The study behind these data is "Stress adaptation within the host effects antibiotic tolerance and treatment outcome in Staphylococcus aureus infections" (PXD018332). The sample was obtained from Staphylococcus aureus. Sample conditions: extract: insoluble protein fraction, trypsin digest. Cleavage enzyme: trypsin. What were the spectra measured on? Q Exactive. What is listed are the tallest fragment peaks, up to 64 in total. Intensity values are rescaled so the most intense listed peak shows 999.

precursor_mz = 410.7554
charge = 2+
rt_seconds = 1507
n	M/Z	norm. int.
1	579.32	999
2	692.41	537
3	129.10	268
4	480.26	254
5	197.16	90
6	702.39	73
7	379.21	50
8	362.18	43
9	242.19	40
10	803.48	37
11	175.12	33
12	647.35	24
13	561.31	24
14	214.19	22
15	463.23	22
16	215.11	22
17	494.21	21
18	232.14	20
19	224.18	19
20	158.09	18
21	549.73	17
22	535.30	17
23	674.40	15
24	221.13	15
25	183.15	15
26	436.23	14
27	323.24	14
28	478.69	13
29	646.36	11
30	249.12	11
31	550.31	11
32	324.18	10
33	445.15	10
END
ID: KIVTFGR
Match confidence: very strong
Next best: none found
Formula: C38H65N11O9; Precursor mass error: -0.5 ppm; Intensity explained: 77%; Bond coverage: 6 of 6; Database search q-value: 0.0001; Source protein: Ribonuclease J 1 (rnj1, Q99V09); Observed mass: 819.496 Da; Stretches of unproven order: none
Ions assigned: 175.12 y1, 232.14 y2, 379.21 y3, 480.26 y4, 579.32 y5, 692.41 y6, 242.19 b2, 158.09 y1-NH3, 215.11 y2-NH3, 362.18 y3-NH3, 463.23 y4-NH3, 561.31 y5-H2O, 674.40 y6-H2O, 224.18 b2-H2O, 323.24 b3-H2O, 214.19 a2, 221.13 TF-CO internal, 249.12 TF internal